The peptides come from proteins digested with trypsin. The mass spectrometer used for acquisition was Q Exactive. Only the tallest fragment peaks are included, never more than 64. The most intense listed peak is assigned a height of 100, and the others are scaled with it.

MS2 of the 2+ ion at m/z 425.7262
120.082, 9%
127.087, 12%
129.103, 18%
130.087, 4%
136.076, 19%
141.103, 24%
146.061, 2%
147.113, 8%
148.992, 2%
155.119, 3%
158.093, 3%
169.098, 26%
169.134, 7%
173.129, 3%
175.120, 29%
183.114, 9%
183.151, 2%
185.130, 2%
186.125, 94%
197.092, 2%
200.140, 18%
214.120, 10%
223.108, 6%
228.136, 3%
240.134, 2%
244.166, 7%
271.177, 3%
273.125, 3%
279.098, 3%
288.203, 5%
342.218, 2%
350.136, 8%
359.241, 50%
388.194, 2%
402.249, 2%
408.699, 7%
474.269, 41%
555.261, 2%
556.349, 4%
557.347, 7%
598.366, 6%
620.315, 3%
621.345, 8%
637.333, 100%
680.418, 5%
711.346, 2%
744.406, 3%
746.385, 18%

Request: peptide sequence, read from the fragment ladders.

At charge 2+, a precursor m/z of 425.7262 gives a neutral mass of 849.438 Da.

y series | from C-terminus | start H2O + H+ (19.018):
y1 175.120: +156.102 = R
y2 288.203: +113.083 = L/I
y3 359.241: +71.038 = A
y4 474.269: +115.028 = D
y5 637.333: +163.064 = Y
From the final y ion to the full peptide (MH+): 213.11 = a gap, perhaps G + R, or N + V

The steps fix [gap 213.11]YDALR, where a mass stands for residues that they leave open. L is written for L/I.

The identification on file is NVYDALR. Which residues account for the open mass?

213.11 Da is NV, whose residues add up to 213.111.
Calculated mass 849.434 Da; observed 849.438 Da.

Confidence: 99%
Peak labels: 637.333 -> y5; 186.125 -> a2; 359.241 -> y3; 474.269 -> y4; 175.120 -> y1; 136.076 -> immonium Y; 214.120 -> b2; 350.136 -> internal YDA; 288.203 -> y2; 279.098 -> internal YD; 158.093 -> y1-NH3; 271.177 -> y2-NH3; 342.218 -> y3-NH3; 197.092 -> b2-NH3; 185.130 -> internal AL